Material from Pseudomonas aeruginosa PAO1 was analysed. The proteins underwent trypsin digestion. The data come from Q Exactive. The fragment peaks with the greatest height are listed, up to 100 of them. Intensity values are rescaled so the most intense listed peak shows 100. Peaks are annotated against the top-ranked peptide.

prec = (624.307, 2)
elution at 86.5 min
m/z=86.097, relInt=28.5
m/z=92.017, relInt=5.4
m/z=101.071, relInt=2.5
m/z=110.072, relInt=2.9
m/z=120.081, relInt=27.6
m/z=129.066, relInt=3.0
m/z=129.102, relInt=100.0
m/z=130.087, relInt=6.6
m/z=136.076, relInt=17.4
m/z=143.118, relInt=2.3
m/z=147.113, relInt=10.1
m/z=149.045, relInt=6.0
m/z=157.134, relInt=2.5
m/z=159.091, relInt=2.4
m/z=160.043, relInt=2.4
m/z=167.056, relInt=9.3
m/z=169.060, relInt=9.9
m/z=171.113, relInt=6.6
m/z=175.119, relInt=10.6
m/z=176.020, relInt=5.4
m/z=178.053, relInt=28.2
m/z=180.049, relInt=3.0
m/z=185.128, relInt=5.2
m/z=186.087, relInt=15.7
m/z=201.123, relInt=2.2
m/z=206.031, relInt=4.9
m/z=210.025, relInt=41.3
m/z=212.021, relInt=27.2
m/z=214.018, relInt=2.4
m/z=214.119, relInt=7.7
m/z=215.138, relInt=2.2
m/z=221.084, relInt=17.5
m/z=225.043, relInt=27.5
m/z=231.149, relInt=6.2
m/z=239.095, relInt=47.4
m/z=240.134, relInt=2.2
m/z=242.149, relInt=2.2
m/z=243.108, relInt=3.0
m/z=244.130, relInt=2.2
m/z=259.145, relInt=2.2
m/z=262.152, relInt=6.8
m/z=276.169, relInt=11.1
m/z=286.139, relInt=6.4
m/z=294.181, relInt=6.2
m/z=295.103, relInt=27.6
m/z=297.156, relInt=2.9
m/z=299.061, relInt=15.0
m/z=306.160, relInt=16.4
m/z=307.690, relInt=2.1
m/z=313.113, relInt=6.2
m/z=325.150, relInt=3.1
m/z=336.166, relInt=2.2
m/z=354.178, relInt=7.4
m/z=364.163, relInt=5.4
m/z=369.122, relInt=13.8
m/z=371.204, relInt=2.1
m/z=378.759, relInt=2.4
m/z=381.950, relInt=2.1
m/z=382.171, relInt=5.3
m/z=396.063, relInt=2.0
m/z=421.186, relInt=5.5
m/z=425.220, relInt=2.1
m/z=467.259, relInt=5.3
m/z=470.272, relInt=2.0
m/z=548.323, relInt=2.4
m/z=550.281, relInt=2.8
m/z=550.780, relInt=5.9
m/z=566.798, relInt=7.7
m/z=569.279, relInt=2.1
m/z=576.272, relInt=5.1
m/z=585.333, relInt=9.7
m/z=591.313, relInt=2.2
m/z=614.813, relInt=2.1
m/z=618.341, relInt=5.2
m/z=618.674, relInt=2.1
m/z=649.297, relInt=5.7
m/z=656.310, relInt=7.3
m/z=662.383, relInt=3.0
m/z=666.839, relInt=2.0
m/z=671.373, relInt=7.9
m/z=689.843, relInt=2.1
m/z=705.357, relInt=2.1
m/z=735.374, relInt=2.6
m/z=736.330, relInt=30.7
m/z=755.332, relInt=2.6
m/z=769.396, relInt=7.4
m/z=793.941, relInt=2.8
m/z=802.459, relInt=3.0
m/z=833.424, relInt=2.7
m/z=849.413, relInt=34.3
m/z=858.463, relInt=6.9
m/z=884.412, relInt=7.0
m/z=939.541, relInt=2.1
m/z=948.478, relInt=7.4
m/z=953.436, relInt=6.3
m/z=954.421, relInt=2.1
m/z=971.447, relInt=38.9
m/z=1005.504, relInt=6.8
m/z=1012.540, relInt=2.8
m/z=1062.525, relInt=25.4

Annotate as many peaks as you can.
- 175.119: y1
- 306.160: y2
- 421.186: y3
- 649.297: y5
- 736.330: y6
- 849.413: y7
- 948.478: y8
- 1005.504: y9
- 1062.525: y10
- 186.087: b2
- 243.108: b3
- 169.060: b2-17
- 382.171: b5-17
- 214.119: int GGV
- 86.097: immonium L/I
- 101.071: immonium Q

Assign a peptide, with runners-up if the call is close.
#1 GQGGVISLDDMR, probability 0.99

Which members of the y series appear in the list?
y1, y2, y3, y5, y6, y7, y8, y9 and y10.

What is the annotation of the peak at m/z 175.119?
The ion y1 gives the peak at m/z 175.119; it corresponds to the last residue (R), charge 1+.

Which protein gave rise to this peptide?
AsmA domain-containing protein (PA5146, Q9HU38), residues 490 to 501.

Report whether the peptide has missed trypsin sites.
There are none.